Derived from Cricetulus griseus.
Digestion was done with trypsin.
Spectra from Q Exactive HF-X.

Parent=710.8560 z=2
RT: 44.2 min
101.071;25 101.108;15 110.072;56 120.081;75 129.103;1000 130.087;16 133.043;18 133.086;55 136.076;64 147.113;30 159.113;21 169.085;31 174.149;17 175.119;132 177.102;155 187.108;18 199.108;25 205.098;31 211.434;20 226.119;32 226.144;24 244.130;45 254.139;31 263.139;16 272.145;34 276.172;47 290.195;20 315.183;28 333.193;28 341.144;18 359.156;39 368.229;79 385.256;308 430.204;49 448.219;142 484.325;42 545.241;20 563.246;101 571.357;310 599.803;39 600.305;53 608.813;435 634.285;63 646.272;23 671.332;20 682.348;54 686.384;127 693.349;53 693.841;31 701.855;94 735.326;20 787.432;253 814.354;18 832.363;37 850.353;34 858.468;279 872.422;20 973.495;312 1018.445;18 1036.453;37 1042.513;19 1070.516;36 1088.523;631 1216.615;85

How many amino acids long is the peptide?
13 residues long.

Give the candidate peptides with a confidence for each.
GFKDN[+0.9840]ATDSVPLR
Match confidence: 99%

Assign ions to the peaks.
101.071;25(?) 101.108;15(imm K) 110.072;56(?) 120.081;75(imm F) 129.103;1000(?) 130.087;16(?) 133.043;18(?) 133.086;55(?) 136.076;64(?) 147.113;30(?) 159.113;21(int SV-CO) 169.085;31(?) 174.149;17(?) 175.119;132(y1) 177.102;155(a2) 187.108;18(int SV) 199.108;25(?) 205.098;31(b2) 211.434;20(?) 226.119;32(?) 226.144;24(?) 244.130;45(int KD) 254.139;31(?) 263.139;16(?) 272.145;34(?) 276.172;47(int FK) 290.195;20(?) 315.183;28(b3-H2O) 333.193;28(b3) 341.144;18(?) 359.156;39(int KDN[+0.9840]) 368.229;79(y3-NH3) 385.256;308(y3) 430.204;49(?) 448.219;142(b4) 484.325;42(y4) 545.241;20(b5-H2O) 563.246;101(b5) 571.357;310(y5) 599.803;39(y11-H2O++) 600.305;53(y11-NH3++) 608.813;435(y11++) 634.285;63(b6) 646.272;23(?) 671.332;20(?) 682.348;54(y12++) 686.384;127(y6) 693.349;53(?) 693.841;31(?) 701.855;94(prec-H2O++) 735.326;20(b7) 787.432;253(y7) 814.354;18(?) 832.363;37(?) 850.353;34(b8) 858.468;279(y8) 872.422;20(?) 973.495;312(y9) 1018.445;18(b10-H2O) 1036.453;37(b10) 1042.513;19(?) 1070.516;36(y10-H2O) 1088.523;631(y10) 1216.615;85(y11)